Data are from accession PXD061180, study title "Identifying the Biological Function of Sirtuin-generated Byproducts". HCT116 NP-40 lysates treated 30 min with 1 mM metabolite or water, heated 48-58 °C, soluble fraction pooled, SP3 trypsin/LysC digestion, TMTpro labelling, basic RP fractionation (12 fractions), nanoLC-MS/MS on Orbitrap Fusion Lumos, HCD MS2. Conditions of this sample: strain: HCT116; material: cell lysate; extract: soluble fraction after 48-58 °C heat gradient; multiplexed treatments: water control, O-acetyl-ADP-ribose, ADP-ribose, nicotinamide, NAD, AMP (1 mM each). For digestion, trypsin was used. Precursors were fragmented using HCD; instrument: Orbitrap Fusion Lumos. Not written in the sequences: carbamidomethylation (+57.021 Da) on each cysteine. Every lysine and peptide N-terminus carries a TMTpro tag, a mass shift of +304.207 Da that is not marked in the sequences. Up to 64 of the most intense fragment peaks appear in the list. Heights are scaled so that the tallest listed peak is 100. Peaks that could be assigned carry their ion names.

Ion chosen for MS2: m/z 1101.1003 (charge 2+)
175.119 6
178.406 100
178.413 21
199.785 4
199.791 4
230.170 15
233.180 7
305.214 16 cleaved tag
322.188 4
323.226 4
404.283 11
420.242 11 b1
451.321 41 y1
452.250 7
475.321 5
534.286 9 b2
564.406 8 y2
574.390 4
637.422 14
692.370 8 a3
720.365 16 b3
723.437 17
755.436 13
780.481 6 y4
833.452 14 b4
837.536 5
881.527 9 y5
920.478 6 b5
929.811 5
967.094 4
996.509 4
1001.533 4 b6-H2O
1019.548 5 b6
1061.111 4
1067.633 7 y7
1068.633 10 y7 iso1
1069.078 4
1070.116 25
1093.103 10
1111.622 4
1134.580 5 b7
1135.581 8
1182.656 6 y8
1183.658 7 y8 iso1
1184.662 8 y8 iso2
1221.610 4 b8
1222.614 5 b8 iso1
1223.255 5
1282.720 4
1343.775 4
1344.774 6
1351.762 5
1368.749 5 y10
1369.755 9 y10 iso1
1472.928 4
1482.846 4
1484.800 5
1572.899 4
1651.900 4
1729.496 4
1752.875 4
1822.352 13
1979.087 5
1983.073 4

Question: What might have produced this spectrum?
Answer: DNWISVDSVTSEIK
Certainty: near certain

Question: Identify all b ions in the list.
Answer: b1, b2, b3, b4, b5, b6, b7 and b8.

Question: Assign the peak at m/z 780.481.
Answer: m/z 780.481, ion y4, the last 4 residues (SEIK), charge 1+.